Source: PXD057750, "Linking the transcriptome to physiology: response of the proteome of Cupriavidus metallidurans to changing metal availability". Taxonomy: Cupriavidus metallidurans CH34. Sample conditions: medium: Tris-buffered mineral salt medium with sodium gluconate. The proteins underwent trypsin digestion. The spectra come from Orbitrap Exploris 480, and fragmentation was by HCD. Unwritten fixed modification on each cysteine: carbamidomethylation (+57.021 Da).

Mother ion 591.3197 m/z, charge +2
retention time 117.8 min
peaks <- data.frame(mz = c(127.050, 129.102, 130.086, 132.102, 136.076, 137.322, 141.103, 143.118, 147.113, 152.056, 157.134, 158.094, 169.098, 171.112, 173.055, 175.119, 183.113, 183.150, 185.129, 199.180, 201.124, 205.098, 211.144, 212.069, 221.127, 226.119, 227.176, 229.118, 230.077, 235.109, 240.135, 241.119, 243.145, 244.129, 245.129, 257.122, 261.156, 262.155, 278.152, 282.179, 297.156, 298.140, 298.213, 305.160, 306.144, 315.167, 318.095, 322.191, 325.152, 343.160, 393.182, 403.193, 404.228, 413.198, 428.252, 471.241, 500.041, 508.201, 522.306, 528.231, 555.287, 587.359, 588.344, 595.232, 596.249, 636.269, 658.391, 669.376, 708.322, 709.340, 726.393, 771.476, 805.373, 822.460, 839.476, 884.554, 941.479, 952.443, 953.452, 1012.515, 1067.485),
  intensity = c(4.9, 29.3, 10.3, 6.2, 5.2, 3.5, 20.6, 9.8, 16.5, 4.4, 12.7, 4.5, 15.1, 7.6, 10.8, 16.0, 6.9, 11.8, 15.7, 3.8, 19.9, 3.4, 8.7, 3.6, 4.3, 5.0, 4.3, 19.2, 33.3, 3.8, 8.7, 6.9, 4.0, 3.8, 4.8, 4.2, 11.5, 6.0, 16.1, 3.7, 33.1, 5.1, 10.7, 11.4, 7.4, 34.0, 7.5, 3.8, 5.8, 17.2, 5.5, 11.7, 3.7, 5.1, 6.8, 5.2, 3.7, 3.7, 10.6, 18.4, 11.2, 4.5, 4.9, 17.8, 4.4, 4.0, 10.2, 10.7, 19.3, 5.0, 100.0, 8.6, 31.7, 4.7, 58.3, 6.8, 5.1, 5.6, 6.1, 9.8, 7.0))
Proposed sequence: GDGLIGFTVFR
Confidence in the match: 0.99
Mods: none; Formula: C55H84N14O15; Error: +0.7 ppm; Matched intensity: 36%; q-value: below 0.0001; Source protein: FAD dependent oxidoreductase (Rmet_0869, Q1LQ21); Organism: Cupriavidus metallidurans; Neutral mass: 1180.625 Da; Order not shown by the fragments: G1-D2, T8-V9
Annotated peaks: [(158.094, "y1-NH3"), (173.055, "b2"), (175.119, "y1"), (212.069, "b3-H2O"), (230.077, "b3"), (305.160, "y2-NH3"), (306.144, "internal GFT"), (315.167, "a4"), (322.191, "y2"), (325.152, "b4-H2O"), (343.160, "b4"), (404.228, "y3-NH3"), (522.306, "y4"), (669.376, "y5"), (726.393, "y6"), (822.460, "y7-NH3"), (839.476, "y7")]
Probable second peptide in the scan: ALLLLAAQGAIK/2 at m/z 591.38, with y1 147.113, b2 185.129, b3 298.213, y7 658.391, y8 771.476, y9 884.554